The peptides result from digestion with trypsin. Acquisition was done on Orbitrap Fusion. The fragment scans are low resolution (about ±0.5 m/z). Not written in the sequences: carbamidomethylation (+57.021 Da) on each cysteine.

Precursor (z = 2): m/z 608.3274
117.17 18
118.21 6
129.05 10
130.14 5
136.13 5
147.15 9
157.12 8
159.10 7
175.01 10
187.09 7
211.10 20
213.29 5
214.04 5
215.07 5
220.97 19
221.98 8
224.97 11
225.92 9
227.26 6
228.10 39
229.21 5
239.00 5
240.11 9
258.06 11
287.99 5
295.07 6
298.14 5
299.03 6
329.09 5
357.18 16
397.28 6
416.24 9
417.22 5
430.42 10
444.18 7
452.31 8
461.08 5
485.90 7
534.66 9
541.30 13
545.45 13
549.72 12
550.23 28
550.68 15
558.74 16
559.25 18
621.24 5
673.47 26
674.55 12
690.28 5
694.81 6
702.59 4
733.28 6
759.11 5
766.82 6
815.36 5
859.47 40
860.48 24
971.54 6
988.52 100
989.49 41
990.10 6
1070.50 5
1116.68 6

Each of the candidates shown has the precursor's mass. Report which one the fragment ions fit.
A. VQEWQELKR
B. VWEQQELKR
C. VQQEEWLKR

Answer: A
b and y ions that find a matching peak: 11 for A, 6 for B and 8 for C.

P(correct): 0.99
Matched peaks:
157.12,y1-H2O
159.10,imm(W)
175.01,y1
211.10,b2-NH3
228.10,b2
329.09,a3
357.18,b3
416.24,y3
430.42,y6++
545.45,y4
559.25,y8++
673.47,y5
674.55,y5 iso1
859.47,y6
860.48,y6 iso1
971.54,y7-NH3
988.52,y7
989.49,y7 iso1
1116.68,y8